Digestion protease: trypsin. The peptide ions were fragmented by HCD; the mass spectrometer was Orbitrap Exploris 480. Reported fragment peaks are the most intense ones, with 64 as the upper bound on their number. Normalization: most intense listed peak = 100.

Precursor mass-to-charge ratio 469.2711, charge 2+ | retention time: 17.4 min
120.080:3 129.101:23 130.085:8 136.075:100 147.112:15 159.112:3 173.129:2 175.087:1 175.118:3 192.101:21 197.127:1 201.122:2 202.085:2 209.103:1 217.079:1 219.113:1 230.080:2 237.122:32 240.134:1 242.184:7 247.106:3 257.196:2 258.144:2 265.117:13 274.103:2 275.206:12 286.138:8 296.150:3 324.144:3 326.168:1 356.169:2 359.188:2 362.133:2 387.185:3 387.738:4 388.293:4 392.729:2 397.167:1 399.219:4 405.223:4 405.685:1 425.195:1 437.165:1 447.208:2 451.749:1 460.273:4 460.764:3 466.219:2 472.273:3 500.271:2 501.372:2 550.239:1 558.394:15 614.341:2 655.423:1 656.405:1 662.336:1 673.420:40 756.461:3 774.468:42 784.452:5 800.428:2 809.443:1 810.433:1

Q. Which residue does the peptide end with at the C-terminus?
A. The residue is lysine (K).

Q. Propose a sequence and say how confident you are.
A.
- YTDGLLKK (confidence 0.99)

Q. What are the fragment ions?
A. 129.101 [y1-H2O] | 130.085 [y1-NH3] | 136.075 [imm(Y)] | 147.112 [y1] | 217.079 [internal-TD] | 237.122 [a2] | 242.184 [internal-LK] | 247.106 [b2-H2O] | 257.196 [y2-H2O] | 265.117 [b2] | 274.103 [internal-TDG] | 275.206 [y2] | 286.138 [internal-DGL] | 362.133 [b3-H2O] | 387.185 [internal-TDGL] | 387.738 [y7^2] | 388.293 [y3] | 399.219 [internal-DGLL] | 437.165 [b4] | 501.372 [y4] | 558.394 [y5] | 673.420 [y6] | 756.461 [y7-H2O] | 774.468 [y7]

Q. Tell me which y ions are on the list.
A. y1, y2, y3, y4, y5, y6 and y7.

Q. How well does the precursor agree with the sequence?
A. The calculated m/z comes out at 469.2713, for an error of -0.4 ppm.